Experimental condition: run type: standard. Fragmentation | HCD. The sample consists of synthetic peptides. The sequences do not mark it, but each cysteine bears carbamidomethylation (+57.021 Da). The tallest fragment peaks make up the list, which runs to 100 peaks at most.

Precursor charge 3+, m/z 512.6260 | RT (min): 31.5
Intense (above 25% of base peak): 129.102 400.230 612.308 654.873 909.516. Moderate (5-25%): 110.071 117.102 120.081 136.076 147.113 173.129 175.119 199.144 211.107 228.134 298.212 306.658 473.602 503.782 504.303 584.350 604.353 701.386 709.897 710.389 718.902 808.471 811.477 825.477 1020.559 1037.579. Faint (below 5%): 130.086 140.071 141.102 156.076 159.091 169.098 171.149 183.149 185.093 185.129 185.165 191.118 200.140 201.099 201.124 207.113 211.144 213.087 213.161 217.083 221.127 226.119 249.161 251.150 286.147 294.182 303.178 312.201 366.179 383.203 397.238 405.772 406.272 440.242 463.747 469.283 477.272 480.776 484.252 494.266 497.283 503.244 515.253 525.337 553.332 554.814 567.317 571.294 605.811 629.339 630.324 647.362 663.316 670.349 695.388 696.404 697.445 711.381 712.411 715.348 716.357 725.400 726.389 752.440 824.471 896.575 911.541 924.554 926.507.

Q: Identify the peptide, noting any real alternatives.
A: VQTVRVQLPDPQR [98%]

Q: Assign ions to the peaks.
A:
175.119 → y1+
303.178 → y2+
400.230 → y3+
515.253 → y4+
612.308 → y5+
306.658 → y5++
725.400 → y6+
554.814 → y9++
604.353 → y10++
654.873 → y11++
718.902 → y12++
228.134 → b2+
584.350 → b5+
811.477 → b7+
924.554 → b8+
286.147 → y2-NH3+
383.203 → y3-NH3+
709.897 → y12-H2O++
710.389 → y12-NH3++
211.107 → b2-NH3+
397.238 → b7-H2O++
200.140 → a2+
173.129 → int(TV-CO)
183.149 → int(LP-CO)
185.093 → int(PD-CO)
201.124 → int(TV)
211.144 → int(LP)
213.087 → int(PD)
226.119 → int(PQ)

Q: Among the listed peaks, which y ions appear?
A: y1, y2, y3, y4, y5, y6, y9, y10, y11 and y12.